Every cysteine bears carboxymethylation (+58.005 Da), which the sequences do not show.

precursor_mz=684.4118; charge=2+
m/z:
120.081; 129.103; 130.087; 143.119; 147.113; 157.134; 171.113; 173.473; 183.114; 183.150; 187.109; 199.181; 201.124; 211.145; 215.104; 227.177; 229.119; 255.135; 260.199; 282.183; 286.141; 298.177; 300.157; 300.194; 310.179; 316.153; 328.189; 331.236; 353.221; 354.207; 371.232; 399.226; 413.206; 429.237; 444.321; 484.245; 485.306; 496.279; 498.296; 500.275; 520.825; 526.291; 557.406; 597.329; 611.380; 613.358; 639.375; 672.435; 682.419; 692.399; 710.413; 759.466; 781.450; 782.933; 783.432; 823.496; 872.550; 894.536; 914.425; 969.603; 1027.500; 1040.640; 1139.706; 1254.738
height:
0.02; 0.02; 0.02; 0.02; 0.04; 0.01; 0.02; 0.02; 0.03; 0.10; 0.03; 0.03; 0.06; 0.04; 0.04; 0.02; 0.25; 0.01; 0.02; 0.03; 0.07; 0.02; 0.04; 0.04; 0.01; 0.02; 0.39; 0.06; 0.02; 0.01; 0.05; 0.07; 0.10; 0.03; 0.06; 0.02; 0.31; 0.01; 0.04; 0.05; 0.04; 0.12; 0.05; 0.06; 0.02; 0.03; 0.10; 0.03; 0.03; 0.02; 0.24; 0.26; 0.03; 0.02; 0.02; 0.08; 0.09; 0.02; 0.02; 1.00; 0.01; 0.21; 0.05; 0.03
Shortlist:
#1 LDVAPISDIIAIK, probability 99%
Mods: none | Chemical formula: C63H110N14O19 | Intensity explained: 82% | Bonds covered: 12 of 12 | Observed mass: 1366.809 Da | Residues whose order the peaks leave open: none
What each peak is: y(1) (147.113), y(2) (260.199), y(3) (331.236), y(4) (444.321), y(5) (557.406), y(6) (672.435), y(7) (759.466), y(8) (872.550), y(9) (969.603), y(9)²⁺ (485.306), y(10) (1040.640), y(10)²⁺ (520.825), y(11) (1139.706), y(12) (1254.738), b(2) (229.119), b(3) (328.189), b(4) (399.226), b(5) (496.279), y(1)-H2O (129.103), y(1)-NH3 (130.087), y(7)-H2O²⁺ (371.232), b(3)-H2O (310.179), a(2) (201.124), a(3) (300.194), internal VA-CO (143.119), internal VA (171.113), internal PI-CO (183.150), internal DV-CO (187.109), internal II-CO (199.181), internal PI (211.145), internal DV (215.104), internal II (227.177), internal API (282.183), internal DVA (286.141), internal PIS (298.177), internal ISD (316.153), internal PISD (413.206), internal ISDI (429.237), internal PISDI (526.291), internal PISDII (639.375)

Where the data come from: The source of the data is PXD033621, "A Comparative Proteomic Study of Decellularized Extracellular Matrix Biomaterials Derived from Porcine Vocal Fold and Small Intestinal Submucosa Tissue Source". The sample material stems from Sus scrofa. Proteolysis: trypsin. The instrument in this experiment was Orbitrap Fusion.